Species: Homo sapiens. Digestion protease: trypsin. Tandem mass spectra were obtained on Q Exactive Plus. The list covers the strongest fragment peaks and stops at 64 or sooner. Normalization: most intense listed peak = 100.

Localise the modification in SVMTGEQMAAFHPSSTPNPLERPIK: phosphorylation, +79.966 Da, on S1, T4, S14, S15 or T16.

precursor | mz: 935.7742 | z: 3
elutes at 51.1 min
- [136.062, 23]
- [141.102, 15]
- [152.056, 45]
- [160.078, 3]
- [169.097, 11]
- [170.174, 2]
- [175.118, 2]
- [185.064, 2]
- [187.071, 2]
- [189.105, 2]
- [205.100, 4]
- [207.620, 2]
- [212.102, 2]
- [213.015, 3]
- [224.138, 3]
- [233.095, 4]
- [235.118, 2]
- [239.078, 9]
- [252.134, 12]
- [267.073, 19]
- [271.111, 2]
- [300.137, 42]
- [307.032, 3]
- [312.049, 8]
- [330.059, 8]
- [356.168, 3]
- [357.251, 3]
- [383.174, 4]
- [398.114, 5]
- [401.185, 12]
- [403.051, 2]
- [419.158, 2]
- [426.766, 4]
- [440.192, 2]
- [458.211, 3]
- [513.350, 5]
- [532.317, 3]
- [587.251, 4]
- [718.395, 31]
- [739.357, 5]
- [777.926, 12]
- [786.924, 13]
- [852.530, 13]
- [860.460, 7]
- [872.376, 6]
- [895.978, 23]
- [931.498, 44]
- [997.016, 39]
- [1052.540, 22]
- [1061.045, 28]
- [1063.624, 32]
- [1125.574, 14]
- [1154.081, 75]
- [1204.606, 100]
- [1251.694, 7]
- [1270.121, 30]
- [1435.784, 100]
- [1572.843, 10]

On the basis of b2 at 267.073, y22++ at 1204.606 and y23++ at 1270.121, the site that fits is S1, not T4. y21++ at 1154.081, y22++ at 1204.606 and y13 at 1435.784 will fit S1 but will not fit S14. Putting the modification on S1 matches y21++ at 1154.081, y22++ at 1204.606 and y13 at 1435.784; putting it on S15 does not. The modification is placed on S1, which gives S(+79.97)VMTGEQMAAFHPSSTPNPLERPIK.

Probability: 99%
Annotation: [(169.097, "b2-H3PO4"), (187.071, "internal-GE"), (205.100, "internal-MT-CO"), (212.102, "internal-PN"), (233.095, "internal-MT"), (235.118, "internal-HP"), (239.078, "a2"), (267.073, "b2"), (300.137, "b3-H3PO4"), (356.168, "internal-AFH"), (357.251, "y3"), (398.114, "b3"), (401.185, "b4-H3PO4"), (419.158, "internal-MTGE"), (426.766, "y7++"), (458.211, "b5-H3PO4"), (513.350, "y4"), (532.317, "y9++"), (587.251, "b6-H3PO4"), (718.395, "y13++"), (777.926, "y14-H2O++"), (786.924, "y14++"), (852.530, "y7"), (860.460, "y15++"), (895.978, "y16++"), (931.498, "y17++"), (997.016, "y18++"), (1052.540, "y19-NH3++"), (1061.045, "y19++"), (1063.624, "y9"), (1125.574, "y20++"), (1154.081, "y21++"), (1204.606, "y22++"), (1251.694, "y11"), (1270.121, "y23++"), (1435.784, "y13"), (1572.843, "y14")]